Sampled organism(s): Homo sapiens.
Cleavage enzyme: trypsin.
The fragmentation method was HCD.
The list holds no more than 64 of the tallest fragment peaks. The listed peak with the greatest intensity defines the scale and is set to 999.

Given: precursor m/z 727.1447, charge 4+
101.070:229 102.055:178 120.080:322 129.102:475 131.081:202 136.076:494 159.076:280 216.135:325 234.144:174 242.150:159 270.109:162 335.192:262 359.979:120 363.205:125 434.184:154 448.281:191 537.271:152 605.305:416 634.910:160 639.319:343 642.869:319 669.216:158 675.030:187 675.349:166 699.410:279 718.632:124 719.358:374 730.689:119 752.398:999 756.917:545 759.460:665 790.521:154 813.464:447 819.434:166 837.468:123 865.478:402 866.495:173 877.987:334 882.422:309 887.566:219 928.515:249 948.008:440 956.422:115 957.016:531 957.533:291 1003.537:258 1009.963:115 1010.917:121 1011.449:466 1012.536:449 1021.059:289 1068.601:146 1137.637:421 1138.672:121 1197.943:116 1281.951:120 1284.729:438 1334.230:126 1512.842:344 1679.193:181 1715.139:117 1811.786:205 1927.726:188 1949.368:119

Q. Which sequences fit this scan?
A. SKFFELIQGTEIDIFSYKPTLLTSK [99%]

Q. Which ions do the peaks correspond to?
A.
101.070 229 imm. Q
102.055 178 imm. E
120.080 322 imm. F
129.102 475 y1-H2O
131.081 202 internal GT-CO
136.076 494 imm. Y
159.076 280 internal GT
216.135 325 b2
234.144 174 y2
242.150 159 internal IQ
270.109 162 unassigned
335.192 262 y3
359.979 120 unassigned
363.205 125 b3
434.184 154 unassigned
448.281 191 y4
537.271 152 internal FFEL
605.305 416 unassigned
634.910 160 unassigned
639.319 343 b5
642.869 319 y11^2
669.216 158 unassigned
675.030 187 unassigned
675.349 166 unassigned
699.410 279 y12^2
718.632 124 unassigned
719.358 374 unassigned
730.689 119 unassigned
752.398 999 b6
756.917 545 y13^2
759.460 665 y7
790.521 154 unassigned
813.464 447 y14^2
819.434 166 unassigned
837.468 123 unassigned
865.478 402 b7
866.495 173 unassigned
877.987 334 y15^2
882.422 309 unassigned
887.566 219 y8
928.515 249 y16^2
948.008 440 y17-H2O^2
956.422 115 unassigned
957.016 531 y17^2
957.533 291 unassigned
1003.537 258 unassigned
1009.963 115 unassigned
1010.917 121 unassigned
1011.449 466 unassigned
1012.536 449 y18-NH3^2
1021.059 289 y18^2
1068.601 146 y19-H2O^2
1137.637 421 y10
1138.672 121 unassigned
1197.943 116 unassigned
1281.951 120 unassigned
1284.729 438 y11
1334.230 126 unassigned
1512.842 344 y13
1679.193 181 unassigned
1715.139 117 unassigned
1811.786 205 unassigned
1927.726 188 unassigned
1949.368 119 unassigned

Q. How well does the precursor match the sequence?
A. Calculated m/z 727.1454 implies an error of -1.0 ppm.